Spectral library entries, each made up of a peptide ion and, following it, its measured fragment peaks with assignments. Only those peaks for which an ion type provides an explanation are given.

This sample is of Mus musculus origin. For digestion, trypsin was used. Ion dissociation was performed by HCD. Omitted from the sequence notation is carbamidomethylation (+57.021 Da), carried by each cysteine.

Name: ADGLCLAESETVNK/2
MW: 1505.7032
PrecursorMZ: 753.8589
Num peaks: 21
129.103 91 y1-H2O
130.087 25 y1-NH3
133.043 49 imm C(cam)
147.113 48 y1
159.077 15 a2
187.071 29 b2
244.093 100 b3
244.131 11 y2-NH3
261.156 66 y2
329.182 52 a4
331.144 23 internal GLC
339.169 11 b4-H2O
345.161 13 internal CLA
357.180 19 b4
360.224 18 y3
461.275 27 y4
677.348 38 y6
806.387 40 y7
877.427 84 y8
990.510 50 y9
1150.543 52 y10
Chance of being right: 99%

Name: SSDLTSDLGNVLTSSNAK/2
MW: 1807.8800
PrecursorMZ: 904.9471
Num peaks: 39
129.103 25 y1-H2O
130.087 8 y1-NH3
147.113 16 y1
157.061 13 b2-H2O
175.071 10 b2
197.129 7 internal LT-H2O
201.124 22 y2-NH3
215.139 16 internal LT
218.149 10 y2
229.118 10 internal DL
272.088 49 b3-H2O
290.098 100 b3
298.140 12 internal SDL-H2O
304.113 8 internal TSD
312.155 9 internal DLT-H2O
315.166 6 y3-NH3
316.151 13 internal SDL
330.166 10 internal DLT
332.193 12 y3
375.188 18 a4
385.173 6 b4-H2O
403.183 18 b4
417.199 11 internal SDLT
419.225 24 y4
486.220 15 b5-H2O
504.230 20 b5
506.257 43 y5
607.305 59 y6
688.274 9 b7-H2O
706.285 7 b7
720.389 60 y7
933.502 17 y9
973.501 7 y10-NH3
990.523 80 y10
1103.608 35 y11
1218.634 27 y12
1305.667 52 y13
1388.707 6 y14-H2O
1406.715 39 y14
Chance of being right: 99%